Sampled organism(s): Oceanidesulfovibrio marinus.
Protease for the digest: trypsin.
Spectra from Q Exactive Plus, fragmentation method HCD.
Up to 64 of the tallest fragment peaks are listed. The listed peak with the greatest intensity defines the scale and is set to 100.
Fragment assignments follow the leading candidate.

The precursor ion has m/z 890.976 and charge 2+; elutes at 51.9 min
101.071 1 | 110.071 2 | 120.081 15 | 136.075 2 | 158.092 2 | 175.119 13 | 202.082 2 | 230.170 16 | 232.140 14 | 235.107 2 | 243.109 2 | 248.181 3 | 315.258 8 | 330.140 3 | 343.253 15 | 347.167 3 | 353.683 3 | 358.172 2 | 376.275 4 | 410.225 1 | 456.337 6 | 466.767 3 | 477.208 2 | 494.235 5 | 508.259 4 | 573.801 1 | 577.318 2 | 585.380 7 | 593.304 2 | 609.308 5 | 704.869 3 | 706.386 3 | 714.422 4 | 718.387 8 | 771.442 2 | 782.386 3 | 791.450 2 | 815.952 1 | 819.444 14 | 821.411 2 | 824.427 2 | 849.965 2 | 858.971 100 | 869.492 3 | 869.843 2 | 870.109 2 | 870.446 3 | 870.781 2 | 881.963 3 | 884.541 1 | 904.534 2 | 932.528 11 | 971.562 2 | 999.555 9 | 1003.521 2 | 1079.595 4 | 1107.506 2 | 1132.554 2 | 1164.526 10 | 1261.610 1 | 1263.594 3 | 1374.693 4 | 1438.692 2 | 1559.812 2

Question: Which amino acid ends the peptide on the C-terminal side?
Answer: Arginine, written R.

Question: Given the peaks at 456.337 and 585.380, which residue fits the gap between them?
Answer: A difference of 129.043 is observed; it matches glutamate (E), residue mass 129.043.

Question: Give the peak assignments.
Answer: 175.119 y1 +R | 782.386 y6 | 1438.692 y12 | 343.253 b1 +[TMT6plex]-I | 456.337 b2 +L | 585.380 b3 +E | 714.422 b4 +E | 771.442 b5 +G | 999.555 b7 +LD | 158.092 y1-NH3 | 718.387 y6-CH4SO | 1003.521 y9-CH4SO | 1132.554 y10-CH4SO | 1261.610 y11-CH4SO | 1374.693 y12-CH4SO | 315.258 a1 | 971.562 a7 | 858.971 parent-CH4SO 2+ | 881.963 parent-H2O 2+ | 120.081 imm. F | 230.170 cleaved tag

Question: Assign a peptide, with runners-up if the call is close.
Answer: [TMT6plex]-ILEEGLDM[Oxidation]AFLER 99%

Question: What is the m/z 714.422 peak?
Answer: The m/z 714.422 peak is b4, meaning the first 4 residues (ILEE), charge 1+.